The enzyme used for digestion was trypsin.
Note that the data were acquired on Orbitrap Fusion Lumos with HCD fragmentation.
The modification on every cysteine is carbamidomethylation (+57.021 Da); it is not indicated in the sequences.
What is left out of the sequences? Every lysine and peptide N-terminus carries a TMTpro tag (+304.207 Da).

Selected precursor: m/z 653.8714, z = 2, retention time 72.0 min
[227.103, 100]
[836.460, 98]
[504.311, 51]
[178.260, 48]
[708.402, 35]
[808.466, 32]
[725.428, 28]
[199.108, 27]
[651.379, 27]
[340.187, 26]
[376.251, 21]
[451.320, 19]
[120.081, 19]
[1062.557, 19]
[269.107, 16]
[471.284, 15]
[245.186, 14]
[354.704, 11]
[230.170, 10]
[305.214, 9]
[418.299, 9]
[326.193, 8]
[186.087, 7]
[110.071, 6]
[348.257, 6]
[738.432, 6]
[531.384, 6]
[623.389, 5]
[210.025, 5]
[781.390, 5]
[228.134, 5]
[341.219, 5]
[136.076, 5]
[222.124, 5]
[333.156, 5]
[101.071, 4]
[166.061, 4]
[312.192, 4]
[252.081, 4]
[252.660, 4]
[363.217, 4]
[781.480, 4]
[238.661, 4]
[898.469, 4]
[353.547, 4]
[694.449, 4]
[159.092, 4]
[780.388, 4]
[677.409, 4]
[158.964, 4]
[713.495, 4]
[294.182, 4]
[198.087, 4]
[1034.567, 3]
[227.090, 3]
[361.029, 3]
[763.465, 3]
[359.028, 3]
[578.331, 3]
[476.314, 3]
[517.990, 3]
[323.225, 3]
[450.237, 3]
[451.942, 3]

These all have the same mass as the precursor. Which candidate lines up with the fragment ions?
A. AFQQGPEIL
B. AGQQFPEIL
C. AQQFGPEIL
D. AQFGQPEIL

D, AQFGQPEIL. Series b and y, matched ions: 6 for A, 5 for B, 6 for C and 8 for D.

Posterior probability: 98%
Peaks accounted for:
836.460  b5
504.311  b2
708.402  b4
808.466  a5
651.379  b3
340.187  internal PEI
376.251  b1
120.081  imm(F)
1062.557  b7
471.284  y4
245.186  y2
305.214  tag ion
348.257  a1
623.389  a3
333.156  internal QFG
101.071  imm(Q)
1034.567  a7
476.314  a2